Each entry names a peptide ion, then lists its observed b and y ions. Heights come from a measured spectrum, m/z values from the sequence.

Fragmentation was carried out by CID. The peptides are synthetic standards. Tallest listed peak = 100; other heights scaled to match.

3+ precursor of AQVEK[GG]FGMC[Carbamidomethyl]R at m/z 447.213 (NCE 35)
175.119   2 <y1>
200.103   22 <b2>
233.599   2 <y3++>
262.109   5 <y4++>
299.171   8 <b3>
335.150   17 <y2>
409.214   13 <b6++>
428.214   22 <b4>
437.725   6 <b7++>
456.713   12 <y6++>
466.190   12 <y3>
503.245   2 <b8++>
521.234   25 <y7++>
523.212   37 <y4>
570.768   100 <y8++>
583.260   2 <b9++>
634.797   2 <y9++>
670.352   13 <b5>
817.420   2 <b6>

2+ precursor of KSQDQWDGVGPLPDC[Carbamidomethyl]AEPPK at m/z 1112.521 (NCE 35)
341.218   20 <y3>
459.220   13 <b4>
470.261   1 <y4>
541.298   1 <y5>
551.252   1 <b10++>
587.278   2 <b5>
656.320   1 <b12++>
701.329   29 <y6>
726.345   1 <y14++>
773.358   5 <b6>
816.356   2 <y7>
842.375   2 <b15++>
883.414   1 <y16++>
888.385   83 <b7>
913.408   48 <y8>
940.928   1 <y17++>
945.406   4 <b8>
990.941   1 <b18++>
1004.957   2 <y18++>
1026.492   11 <y9>
1039.468   1 <b19++>
1044.474   59 <b9>
1048.473   22 <y19++>
1101.496   6 <b10>
1123.545   13 <y10>
1180.567   100 <y11>
1198.549   2 <b11>
1279.635   6 <y12>
1311.633   30 <b12>
1336.657   99 <y13>
1451.683   16 <y14>
1523.713   23 <b14>
1637.763   9 <y15>
1683.743   1 <b15>
1754.780   4 <b16>
1765.821   12 <y16>
1880.848   2 <y17>
1883.823   53 <b17>

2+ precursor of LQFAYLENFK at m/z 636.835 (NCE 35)
242.150   25 <b2>
294.181   1 <y2>
389.218   12 <b3>
408.224   7 <y3>
460.255   8 <b4>
516.263   2 <y8++>
537.267   12 <y4>
580.293   5 <y9++>
623.319   8 <b5>
650.351   14 <y5>
736.403   6 <b6>
813.414   24 <y6>
865.445   4 <b7>
884.451   26 <y7>
1031.520   100 <y8>
1126.557   2 <b9>

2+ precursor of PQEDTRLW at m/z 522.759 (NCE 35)
205.097   100 <y1>
318.181   43 <y2>
355.161   6 <b3>
420.714   15 <b7++>
474.282   2 <y3>
727.337   15 <b6>
840.421   55 <b7>

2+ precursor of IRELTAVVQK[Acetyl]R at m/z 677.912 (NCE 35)
270.192   25 <b2>
336.214   4 <y5++>
342.706   11 <b6++>
345.224   20 <y2>
371.732   5 <y6++>
392.240   3 <b7++>
399.235   23 <b3>
422.256   2 <y7++>
441.774   4 <b8++>
473.283   29 <y3>
478.798   5 <y8++>
505.803   4 <b9++>
512.319   10 <b4>
543.319   13 <y9++>
572.352   63 <y4>
590.856   17 <b10++>
613.367   63 <b5>
621.370   48 <y10++>
671.420   45 <y5>
684.404   20 <b6>
742.457   69 <y6>
783.472   69 <b7>
843.505   69 <y7>
882.541   60 <b8>
956.589   72 <y8>
1010.599   41 <b9>
1085.631   100 <y9>
1180.705   51 <b10>

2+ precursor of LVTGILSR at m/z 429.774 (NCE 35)
175.119   1 <y1>
213.160   34 <b2>
262.151   6 <y2>
314.207   8 <b3>
323.698   8 <y6++>
371.229   2 <b4>
373.232   1 <y7++>
375.235   13 <y3>
484.313   8 <b5>
488.319   4 <y4>
545.341   12 <y5>
597.397   6 <b6>
646.388   100 <y6>
684.429   1 <b7>
745.457   2 <y7>